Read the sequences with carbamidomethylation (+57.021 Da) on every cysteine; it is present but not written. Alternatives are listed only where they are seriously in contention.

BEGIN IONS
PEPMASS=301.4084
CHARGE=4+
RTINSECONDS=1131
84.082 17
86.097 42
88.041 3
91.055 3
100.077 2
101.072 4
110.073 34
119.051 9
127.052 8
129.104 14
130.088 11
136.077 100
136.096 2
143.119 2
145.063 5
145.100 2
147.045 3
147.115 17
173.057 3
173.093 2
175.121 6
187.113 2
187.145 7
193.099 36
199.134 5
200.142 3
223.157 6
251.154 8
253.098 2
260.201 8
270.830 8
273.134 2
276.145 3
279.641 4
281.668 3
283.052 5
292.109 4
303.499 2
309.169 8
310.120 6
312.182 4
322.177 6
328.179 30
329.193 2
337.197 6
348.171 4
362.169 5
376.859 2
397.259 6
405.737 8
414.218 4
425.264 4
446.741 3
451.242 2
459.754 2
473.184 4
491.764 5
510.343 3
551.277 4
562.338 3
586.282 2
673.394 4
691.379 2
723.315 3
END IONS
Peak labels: 84.082 immonium K-NH3; 86.097 immonium L/I; 88.041 immonium D; 110.073 immonium H; 129.104 y1-H2O; 130.088 y1-NH3; 136.077 immonium Y; 145.063 int(GD-CO); 147.115 y1; 173.057 int(GD); 193.099 a2; 199.134 y3 2+; 223.157 int(IH-CO); 251.154 int(IH); 260.201 y2; 270.830 y6 3+; 309.169 y7 3+; 310.120 int(GDH); 328.179 y8 3+; 397.259 y3; 405.737 y6 2+; 414.218 int(HYI); 473.184 int(YGDH); 491.764 y8 2+; 510.343 y4; 551.277 int(HYIH)
Candidates:
1) GYGDHYIHIK	almost certain
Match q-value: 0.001
Taxon: Homo sapiens

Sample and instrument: Sample origin: Homo sapiens. The sample: strain: HK-2; material: cells. Enzyme: trypsin. These are HCD spectra acquired on Q Exactive.